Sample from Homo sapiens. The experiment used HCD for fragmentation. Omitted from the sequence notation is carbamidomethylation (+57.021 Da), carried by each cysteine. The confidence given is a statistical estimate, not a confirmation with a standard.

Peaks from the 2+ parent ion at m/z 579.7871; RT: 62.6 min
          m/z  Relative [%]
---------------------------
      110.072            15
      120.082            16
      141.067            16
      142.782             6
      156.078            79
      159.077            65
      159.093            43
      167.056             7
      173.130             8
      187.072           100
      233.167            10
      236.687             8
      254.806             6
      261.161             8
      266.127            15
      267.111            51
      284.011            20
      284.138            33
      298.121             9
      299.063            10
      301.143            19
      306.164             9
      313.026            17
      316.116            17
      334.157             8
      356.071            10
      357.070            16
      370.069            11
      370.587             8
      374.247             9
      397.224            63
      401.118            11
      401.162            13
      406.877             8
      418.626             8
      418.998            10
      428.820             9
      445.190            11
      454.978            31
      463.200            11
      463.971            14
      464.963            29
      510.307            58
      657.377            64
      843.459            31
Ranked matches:
1. GEEWFILQH, probability 99%
Calculated mass: 1157.5506 Da
Matched intensity: 70%
From protein: Fascin-3 (FSCN3, Q9NQT6)
Residues: 253-261
Observed mass: 1157.560 Da
Stretches of unproven order: G1-E2
Assigned peaks:
imm H 110.072
imm F 120.082
y_1 156.078
a_2 159.077
imm W 159.093
b_2 187.072
FI-CO internal 233.167
FI internal 261.161
y_2-H2O 266.127
y_2-NH3 267.111
y_2 284.138
WF-CO internal 306.164
b_3 316.116
WF internal 334.157
FIL internal 374.247
y_3 397.224
EWF-H2O internal 445.190
EWF internal 463.200
y_4 510.307
y_5 657.377
y_6 843.459